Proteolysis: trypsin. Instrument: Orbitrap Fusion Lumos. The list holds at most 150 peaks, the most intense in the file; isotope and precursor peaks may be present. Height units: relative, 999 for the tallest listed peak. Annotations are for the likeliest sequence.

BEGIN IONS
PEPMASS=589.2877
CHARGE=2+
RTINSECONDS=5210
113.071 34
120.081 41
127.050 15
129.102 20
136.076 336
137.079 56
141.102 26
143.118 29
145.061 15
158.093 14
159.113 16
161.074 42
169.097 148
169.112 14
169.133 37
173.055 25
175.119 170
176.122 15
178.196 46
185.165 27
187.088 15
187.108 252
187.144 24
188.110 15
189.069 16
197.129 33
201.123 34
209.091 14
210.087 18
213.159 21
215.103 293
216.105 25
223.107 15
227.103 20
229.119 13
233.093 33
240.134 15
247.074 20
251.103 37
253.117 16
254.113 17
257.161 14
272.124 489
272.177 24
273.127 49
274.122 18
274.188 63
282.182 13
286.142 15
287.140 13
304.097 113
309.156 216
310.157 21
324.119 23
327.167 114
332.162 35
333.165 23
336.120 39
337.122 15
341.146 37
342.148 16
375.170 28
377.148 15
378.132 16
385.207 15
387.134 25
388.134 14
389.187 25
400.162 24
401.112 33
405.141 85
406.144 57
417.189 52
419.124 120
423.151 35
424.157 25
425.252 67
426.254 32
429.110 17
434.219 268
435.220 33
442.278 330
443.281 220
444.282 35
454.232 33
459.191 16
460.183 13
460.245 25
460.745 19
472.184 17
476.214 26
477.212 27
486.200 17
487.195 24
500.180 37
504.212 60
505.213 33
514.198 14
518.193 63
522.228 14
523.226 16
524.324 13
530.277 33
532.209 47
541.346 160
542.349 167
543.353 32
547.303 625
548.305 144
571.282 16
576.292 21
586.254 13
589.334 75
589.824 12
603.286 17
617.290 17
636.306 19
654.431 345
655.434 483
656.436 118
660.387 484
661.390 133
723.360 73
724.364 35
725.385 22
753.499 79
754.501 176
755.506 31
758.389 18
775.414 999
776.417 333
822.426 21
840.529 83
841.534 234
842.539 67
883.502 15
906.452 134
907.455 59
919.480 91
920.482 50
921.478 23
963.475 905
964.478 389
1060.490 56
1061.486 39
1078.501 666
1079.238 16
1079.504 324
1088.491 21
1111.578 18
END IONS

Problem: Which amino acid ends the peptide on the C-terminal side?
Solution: Arginine, symbol R.

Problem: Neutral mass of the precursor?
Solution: Taking the proton mass 1.00728 off the m/z and then multiplying by 2 gives 1176.561 Da.

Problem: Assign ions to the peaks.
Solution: 175.12: y1 +R, 274.19: y2 +V, 434.22: y3 +C(cam), 547.30: y4 +L, 660.39: y5 +I, 775.41: y6 +D, 906.45: y7 +M, 963.48: y8 +G, 1078.50: y9 +D, 215.10: b2 +VD, 272.12: b3 +G, 518.19: b5 +MD, 158.09: y1-NH3, 257.16: y2-NH3, 417.19: y3-NH3, 530.28: y4-NH3, 758.39: y6-NH3, 1060.49: y9-H2O, 254.11: b3-H2O, 500.18: b5-H2O, 187.11: a2, 161.07: int(GM-CO), 189.07: int(GM), 201.12: int(DI-CO), 229.12: int(DI), 247.07: int(MD), 274.12: int(LC(cam)), 304.10: int(DGM), 419.12: int(DGMD), 176.12: y1 13C, 188.11: a2 13C, 216.11: b2 13C, 273.13: b3 13C, 435.22: y3 13C, 548.31: y4 13C, 661.39: y5 13C, 776.42: y6 13C, 907.46: y7 13C, 964.48: y8 13C, 1061.49: y9-H2O 13C, 1079.50: y9 13C

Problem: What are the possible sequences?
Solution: VDGMDILC(cam)VR, probability 0.99
Looks chimeric with: GDYSVLVPGLR, 2+, precursor 588.32. Ions: 173.06: b2, 336.12: b3, 423.15: b4, 442.28: y4, 541.35: y5, 654.43: y6, 753.50: y7, 840.53: y8